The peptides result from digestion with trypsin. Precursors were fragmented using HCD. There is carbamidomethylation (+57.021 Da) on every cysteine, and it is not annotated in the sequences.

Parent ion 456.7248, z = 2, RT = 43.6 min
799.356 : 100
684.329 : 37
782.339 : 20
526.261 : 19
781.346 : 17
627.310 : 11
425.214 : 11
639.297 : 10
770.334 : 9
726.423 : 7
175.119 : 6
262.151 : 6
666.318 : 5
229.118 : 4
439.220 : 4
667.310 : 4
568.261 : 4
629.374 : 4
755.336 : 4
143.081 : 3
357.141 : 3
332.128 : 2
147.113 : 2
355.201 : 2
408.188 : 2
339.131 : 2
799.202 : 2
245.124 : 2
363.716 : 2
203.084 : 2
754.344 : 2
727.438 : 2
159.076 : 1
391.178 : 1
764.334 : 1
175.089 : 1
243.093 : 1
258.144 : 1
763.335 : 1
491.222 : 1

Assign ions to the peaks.
y1 175.119
y2 262.151
y3 425.214
y4 526.261
y5 627.310
y6 684.329
y7 799.356
b2 229.118
y2-NH3 245.124
y3-NH3 408.188
y6-H2O 666.318
y6-NH3 667.310
y7-H2O 781.346
y7-H2O++ 391.178
a3 258.144
internal GT 159.076

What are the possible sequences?
LN[+0.9840]GTTYSR
Assignment confidence: confident, 99%
Alternatives: none

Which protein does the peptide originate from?
Large ribosomal subunit protein bL20 (rplT, Q6MMK3, Bdellovibrio bacteriovorus), residues 71 to 78.

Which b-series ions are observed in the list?
b2.

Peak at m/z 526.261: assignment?
Assignment for m/z 526.261: y4, i.e. the last 4 residues (TYSR), charge 1+.